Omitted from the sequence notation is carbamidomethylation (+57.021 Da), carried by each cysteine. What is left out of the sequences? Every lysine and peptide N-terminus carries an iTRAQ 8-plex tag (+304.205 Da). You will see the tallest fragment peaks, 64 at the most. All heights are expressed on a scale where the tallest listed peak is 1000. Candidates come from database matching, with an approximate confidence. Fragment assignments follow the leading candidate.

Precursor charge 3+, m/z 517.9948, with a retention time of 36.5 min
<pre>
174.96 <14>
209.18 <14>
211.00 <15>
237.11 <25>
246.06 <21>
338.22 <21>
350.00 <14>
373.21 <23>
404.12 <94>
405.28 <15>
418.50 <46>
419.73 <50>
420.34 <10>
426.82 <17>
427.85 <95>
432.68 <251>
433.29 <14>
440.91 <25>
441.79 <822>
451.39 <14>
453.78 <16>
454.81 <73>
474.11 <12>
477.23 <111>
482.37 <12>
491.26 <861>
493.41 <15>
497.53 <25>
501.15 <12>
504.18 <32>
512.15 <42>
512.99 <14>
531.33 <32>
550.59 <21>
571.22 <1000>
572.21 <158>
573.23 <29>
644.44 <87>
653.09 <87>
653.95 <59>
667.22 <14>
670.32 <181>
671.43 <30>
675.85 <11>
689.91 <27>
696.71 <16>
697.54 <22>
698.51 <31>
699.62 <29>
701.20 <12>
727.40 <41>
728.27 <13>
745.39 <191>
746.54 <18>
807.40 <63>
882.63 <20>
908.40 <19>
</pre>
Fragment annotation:
ion	m/z
y(4)	571.22
b(6)(2+)	491.26
b(5)(2+)	441.79
b(5)-18(2+)	432.68
b(4)	745.39
y(5)	670.32
y(4) isotope	572.21
y(6)(2+)	404.12
b(3)	644.44
y(7)(2+)	454.81
y(6)	807.40
b(4)-18	727.40
b(2)	531.33
y(5) isotope	671.43
b(9)(2+)	689.91
b(5)	882.63
b(4) isotope	746.54
b(4)-18 isotope	728.27
Leading candidate: ILLTHVPLWR
Confidence: 0.99
Alternatives: none
Chemical formula: C68[13C]7H122N19[15N]O15
Explained intensity: 79%
Bonds covered: 6 of 9
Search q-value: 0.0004
Source protein: Cell division control protein 1 (CDC1, P40986)
Residues: 255-264
Species: Saccharomyces cerevisiae
Residues whose order the peaks leave open: I1-L2, P7-W9

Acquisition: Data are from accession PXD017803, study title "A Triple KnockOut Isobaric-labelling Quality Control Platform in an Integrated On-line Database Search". The sample is from Saccharomyces cerevisiae. The digestion used trypsin. Fragmentation: CID. Fragment tolerance: 0.5 m/z.